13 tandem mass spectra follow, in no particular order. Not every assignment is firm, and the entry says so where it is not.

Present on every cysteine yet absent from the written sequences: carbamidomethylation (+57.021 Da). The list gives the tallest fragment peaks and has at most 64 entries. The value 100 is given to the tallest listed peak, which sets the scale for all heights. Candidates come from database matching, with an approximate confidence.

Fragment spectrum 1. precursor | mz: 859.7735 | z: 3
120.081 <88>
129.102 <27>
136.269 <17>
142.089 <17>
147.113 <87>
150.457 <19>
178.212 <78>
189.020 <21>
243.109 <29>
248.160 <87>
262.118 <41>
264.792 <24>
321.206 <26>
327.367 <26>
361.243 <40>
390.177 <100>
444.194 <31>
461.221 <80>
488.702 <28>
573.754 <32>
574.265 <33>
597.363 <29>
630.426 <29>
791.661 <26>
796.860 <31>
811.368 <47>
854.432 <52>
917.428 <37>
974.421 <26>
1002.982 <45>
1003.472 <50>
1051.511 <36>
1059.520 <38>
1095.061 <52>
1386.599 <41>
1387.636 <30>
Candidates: {"FNQALADHSSSNNPHVIDGIVLTK": "high, 90%"}
Neutral mass: 2576.299 Da | Order taken from the database: F1-N2, L5-N13, P14-D18, G19-I20
Labelled peaks: 120.081 imm. F; 129.102 y1-H2O; 147.113 y1; 243.109 NQ internal; 248.160 y2; 262.118 b2; 361.243 y3; 390.177 b3; 444.194 b4-NH3; 461.221 b4; 630.426 y6; 1059.520 b20++; 1386.599 b13

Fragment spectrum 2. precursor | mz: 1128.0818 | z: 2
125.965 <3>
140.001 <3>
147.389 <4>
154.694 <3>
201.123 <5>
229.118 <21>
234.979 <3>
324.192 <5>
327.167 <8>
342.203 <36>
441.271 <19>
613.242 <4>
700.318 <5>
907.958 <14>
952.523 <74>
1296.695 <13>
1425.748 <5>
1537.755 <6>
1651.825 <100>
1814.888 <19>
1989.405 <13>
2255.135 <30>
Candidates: {"EVIVYPEESEKPPLGEGLNR": "high, 90%"}
Neutral mass: 2254.149 Da | Order taken from the database: E1-V2, P6-E7, S9-K11, P12-R20
Labelled peaks: 201.123 a2; 229.118 b2; 324.192 b3-H2O; 342.203 b3; 441.271 b4; 700.318 PEESEK internal; 907.958 y16++; 952.523 y9; 1296.695 y12; 1425.748 y13; 1537.755 y14-NH3; 1651.825 y15; 1814.888 y16

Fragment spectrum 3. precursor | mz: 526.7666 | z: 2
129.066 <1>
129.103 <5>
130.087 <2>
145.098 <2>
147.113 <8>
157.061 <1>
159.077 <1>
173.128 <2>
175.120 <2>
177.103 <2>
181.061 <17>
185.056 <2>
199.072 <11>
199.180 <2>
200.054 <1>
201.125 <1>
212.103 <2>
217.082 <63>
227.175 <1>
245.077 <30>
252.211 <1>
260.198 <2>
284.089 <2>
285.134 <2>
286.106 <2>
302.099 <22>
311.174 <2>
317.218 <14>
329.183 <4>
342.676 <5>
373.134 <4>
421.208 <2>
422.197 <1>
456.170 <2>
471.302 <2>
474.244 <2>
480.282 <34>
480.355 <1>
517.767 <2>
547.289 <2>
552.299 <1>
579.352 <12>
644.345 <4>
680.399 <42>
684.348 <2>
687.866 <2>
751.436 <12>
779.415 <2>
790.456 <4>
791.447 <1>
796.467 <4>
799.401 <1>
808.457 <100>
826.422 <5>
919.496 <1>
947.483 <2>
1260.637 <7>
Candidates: {"DEGATVYGLK": "very high, 99%"}
Neutral mass: 1051.519 Da | Order taken from the database: D1-E2
Labelled peaks: 129.066 GA internal; 129.103 y1-H2O; 130.087 y1-NH3; 147.113 y1; 173.128 TV-CO internal; 201.125 TV internal; 217.082 a2; 245.077 b2; 260.198 y2; 284.089 b3-H2O; 302.099 b3; 317.218 y3; 329.183 GATV internal; 373.134 b4; 421.208 TVYG internal; 456.170 b5-H2O; 480.282 y4; 517.767 p-H2O++; 579.352 y5; 680.399 y6; 751.436 y7; 808.457 y8; 919.496 y9-H2O

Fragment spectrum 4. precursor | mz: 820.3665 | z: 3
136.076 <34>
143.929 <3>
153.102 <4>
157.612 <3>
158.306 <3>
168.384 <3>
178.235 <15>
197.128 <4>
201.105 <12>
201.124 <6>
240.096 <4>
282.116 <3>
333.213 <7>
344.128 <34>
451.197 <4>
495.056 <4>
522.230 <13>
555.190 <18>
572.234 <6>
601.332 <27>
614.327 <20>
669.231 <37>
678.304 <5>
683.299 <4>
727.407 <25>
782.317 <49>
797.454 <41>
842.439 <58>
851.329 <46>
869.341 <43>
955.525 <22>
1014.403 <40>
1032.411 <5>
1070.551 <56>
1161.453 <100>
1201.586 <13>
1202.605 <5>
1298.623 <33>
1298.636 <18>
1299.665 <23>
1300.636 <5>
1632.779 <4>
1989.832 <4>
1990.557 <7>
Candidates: {"[+42.0106]-MEDHNLSYEPMDIDLSGHSVK": "very high, 99%"}
Neutral mass: 2458.078 Da | Order taken from the database: M1-H4, S16-G17, S19-K21
Labelled peaks: 136.076 imm. Y; 201.124 LS internal; 333.213 y3; 344.128 PMD internal; 555.190 b4; 614.327 y6; 669.231 b5; 727.407 y7; 782.317 b6; 842.439 y8; 851.329 b7-H2O; 869.341 b7; 955.525 y9; 1014.403 b8-H2O; 1032.411 b8; 1070.551 y10; 1161.453 b9; 1201.586 y11; 1298.636 y12; 1989.832 b17

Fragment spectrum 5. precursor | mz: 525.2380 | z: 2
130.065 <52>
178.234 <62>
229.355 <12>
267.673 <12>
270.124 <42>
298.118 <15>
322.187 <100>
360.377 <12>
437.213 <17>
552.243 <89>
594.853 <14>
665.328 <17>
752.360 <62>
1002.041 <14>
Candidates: {"[-17.0265]-QWSLDDFR": "very high, 99%"}
Neutral mass: 1048.461 Da | Order taken from the database: Q1-W2, F7-R8
Labelled peaks: 270.124 a2; 298.118 b2; 322.187 y2; 437.213 y3; 552.243 y4; 665.328 y5; 752.360 y6

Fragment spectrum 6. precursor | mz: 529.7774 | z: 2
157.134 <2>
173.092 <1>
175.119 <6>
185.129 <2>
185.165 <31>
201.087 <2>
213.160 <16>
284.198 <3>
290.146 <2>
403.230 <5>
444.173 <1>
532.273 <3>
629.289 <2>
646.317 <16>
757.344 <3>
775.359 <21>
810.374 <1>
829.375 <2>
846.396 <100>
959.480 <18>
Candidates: {"VLAENEIDR": "very high, 99%"}
Neutral mass: 1057.540 Da | Order taken from the database: none
Labelled peaks: 157.134 LA-CO internal; 173.092 AE-CO internal; 175.119 y1; 185.129 LA internal; 185.165 a2; 201.087 AE internal; 213.160 b2; 284.198 b3; 290.146 y2; 403.230 y3; 444.173 AENE internal; 532.273 y4; 629.289 y5-NH3; 646.317 y5; 757.344 y6-H2O; 775.359 y6; 829.375 y7-NH3; 846.396 y7; 959.480 y8

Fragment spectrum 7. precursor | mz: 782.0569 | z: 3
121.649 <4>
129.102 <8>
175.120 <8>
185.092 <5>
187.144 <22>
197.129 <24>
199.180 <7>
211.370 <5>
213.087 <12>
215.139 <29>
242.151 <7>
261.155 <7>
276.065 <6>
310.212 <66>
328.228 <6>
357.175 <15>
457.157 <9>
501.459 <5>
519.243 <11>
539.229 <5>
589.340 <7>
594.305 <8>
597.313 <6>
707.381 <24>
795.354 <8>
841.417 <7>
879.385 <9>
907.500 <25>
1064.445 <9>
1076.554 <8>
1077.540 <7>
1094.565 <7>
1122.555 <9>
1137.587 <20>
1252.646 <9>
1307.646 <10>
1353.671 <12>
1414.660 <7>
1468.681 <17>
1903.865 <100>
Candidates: {"LTLLPDDEWNAHVAHIEENK": "high, 90%"}
Neutral mass: 2343.149 Da | Order taken from the database: L1-T2, P5-A11, H12-I16, N19-K20
Labelled peaks: 129.102 y1-H2O; 185.092 PD-CO internal; 187.144 a2; 197.129 b2-H2O; 213.087 PD internal; 215.139 b2; 261.155 y2; 310.212 b3-H2O; 328.228 b3; 457.157 PDDE internal; 519.243 y4; 1076.554 y9; 1903.865 y16

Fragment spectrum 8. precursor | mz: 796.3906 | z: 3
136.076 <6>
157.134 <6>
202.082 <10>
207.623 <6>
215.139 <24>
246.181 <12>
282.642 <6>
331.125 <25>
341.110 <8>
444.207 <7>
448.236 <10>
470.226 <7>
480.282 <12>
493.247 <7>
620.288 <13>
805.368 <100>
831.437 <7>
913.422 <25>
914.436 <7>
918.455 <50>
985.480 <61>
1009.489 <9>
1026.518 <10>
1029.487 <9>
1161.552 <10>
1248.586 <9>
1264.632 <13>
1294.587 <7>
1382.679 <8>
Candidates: {"GPSEVINTDIISNEIGQGDSDVK": "high, 90%"}
Neutral mass: 2386.150 Da | Order taken from the database: G1-V5, I6-D9, N13-E14, G16-Q17, G18-D19, S20-D21, V22-K23
Labelled peaks: 202.082 SN internal; 246.181 y2; 331.125 NTD internal; 444.207 INTD internal; 448.236 y4; 470.226 b5; 620.288 y6; 805.368 y8; 913.422 b9; 918.455 y9; 1009.489 b10-NH3; 1026.518 b10; 1029.487 y10-H2O; 1161.552 y11; 1248.586 y12

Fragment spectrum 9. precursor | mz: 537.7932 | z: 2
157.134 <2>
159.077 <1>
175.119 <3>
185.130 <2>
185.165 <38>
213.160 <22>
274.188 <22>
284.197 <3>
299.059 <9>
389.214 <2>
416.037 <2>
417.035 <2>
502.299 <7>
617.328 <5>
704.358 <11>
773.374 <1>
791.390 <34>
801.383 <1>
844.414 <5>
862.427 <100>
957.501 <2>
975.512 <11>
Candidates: {"VLASSDLDVR": "very high, 99%"}
Neutral mass: 1073.572 Da | Order taken from the database: none
Labelled peaks: 157.134 LA-CO internal; 159.077 AS internal; 175.119 y1; 185.130 LA internal; 185.165 a2; 213.160 b2; 274.188 y2; 284.197 b3; 389.214 y3; 502.299 y4; 617.328 y5; 704.358 y6; 773.374 y7-H2O; 791.390 y7; 844.414 y8-H2O; 862.427 y8; 957.501 y9-H2O; 975.512 y9

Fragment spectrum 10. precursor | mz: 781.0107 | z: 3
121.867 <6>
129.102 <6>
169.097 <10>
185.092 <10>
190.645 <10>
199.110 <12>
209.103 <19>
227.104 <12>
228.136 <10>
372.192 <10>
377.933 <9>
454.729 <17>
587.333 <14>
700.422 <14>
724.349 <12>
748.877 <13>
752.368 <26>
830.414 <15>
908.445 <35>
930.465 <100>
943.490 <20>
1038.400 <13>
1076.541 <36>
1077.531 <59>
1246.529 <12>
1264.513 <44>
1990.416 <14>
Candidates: {"RVMSLLDDM[+15.9949]PEDTSETDENK": "low, 60%"}
Neutral mass: 2340.010 Da
Labelled peaks: 129.102 y1-H2O; 372.192 y3-H2O; 587.333 b5; 700.422 b6; 930.465 b8; 1246.529 y11-H2O; 1264.513 y11

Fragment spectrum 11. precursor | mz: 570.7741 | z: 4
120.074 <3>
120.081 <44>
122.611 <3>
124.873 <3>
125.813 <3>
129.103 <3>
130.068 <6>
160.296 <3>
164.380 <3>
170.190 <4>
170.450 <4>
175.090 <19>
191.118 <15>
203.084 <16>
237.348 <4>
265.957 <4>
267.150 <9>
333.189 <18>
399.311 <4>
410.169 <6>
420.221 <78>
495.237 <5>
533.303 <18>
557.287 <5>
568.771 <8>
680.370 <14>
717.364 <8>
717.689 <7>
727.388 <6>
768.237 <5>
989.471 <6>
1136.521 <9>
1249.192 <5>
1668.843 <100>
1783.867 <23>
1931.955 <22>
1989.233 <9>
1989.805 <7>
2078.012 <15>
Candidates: {"MAFFDPTRKEDFDFISGTR": "high, 90%"}
Neutral mass: 2279.067 Da | Order taken from the database: M1-A2, P6-D13, G17-R19
Labelled peaks: 120.081 imm. F; 175.090 a2; 203.084 b2; 333.189 y3; 410.169 FFD internal; 420.221 y4; 533.303 y5; 680.370 y6; 1668.843 y14; 1783.867 y15; 2078.012 y17

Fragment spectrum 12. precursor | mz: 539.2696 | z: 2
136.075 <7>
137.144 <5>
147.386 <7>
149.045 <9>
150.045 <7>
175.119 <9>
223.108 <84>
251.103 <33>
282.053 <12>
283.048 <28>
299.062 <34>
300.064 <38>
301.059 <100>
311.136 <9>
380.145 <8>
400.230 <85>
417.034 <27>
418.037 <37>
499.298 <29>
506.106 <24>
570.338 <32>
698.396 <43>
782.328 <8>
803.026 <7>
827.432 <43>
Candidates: {"SYEQAVPQR": "very high, 99%"}
Neutral mass: 1076.525 Da | Order taken from the database: S1-Y2, P7-Q8
Labelled peaks: 136.075 imm. Y; 175.119 y1; 223.108 a2; 251.103 b2; 380.145 b3; 400.230 y3; 499.298 y4; 570.338 y5; 698.396 y6; 827.432 y7

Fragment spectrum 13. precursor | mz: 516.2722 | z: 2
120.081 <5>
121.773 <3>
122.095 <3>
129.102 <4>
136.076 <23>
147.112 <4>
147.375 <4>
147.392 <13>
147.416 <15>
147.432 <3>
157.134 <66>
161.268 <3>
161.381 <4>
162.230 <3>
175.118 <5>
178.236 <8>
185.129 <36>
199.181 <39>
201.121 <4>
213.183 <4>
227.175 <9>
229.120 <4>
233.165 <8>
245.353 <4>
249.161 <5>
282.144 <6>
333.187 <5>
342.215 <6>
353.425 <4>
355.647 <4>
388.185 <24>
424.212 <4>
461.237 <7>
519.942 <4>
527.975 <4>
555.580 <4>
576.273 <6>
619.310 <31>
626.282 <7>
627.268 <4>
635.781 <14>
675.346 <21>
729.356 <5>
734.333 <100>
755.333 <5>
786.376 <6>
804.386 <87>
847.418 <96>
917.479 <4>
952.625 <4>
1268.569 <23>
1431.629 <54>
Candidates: {"ALIDSANAEK": "very high, 98%"}
Neutral mass: 1030.530 Da | Order taken from the database: A1-L2, S5-A6, N7-E9
Labelled peaks: 129.102 y1-H2O; 147.112 y1; 157.134 a2; 185.129 b2; 199.181 LI-CO internal; 227.175 LI internal; 229.120 ID internal; 424.212 y8++; 461.237 y4; 619.310 y6; 734.333 y7; 847.418 y8

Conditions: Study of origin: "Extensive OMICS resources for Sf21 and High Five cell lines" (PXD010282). The study covers Spodoptera frugiperda and Trichoplusia ni. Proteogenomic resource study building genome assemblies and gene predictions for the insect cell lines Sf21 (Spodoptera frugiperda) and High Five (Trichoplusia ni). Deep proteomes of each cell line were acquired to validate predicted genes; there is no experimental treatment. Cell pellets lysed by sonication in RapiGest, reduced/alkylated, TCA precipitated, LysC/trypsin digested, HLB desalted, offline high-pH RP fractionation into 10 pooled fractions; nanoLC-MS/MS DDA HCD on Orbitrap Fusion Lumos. Protease used: trypsin. The peak lists were processed by MaxQuant, which moves fragments of known charge to their 1+ m/z.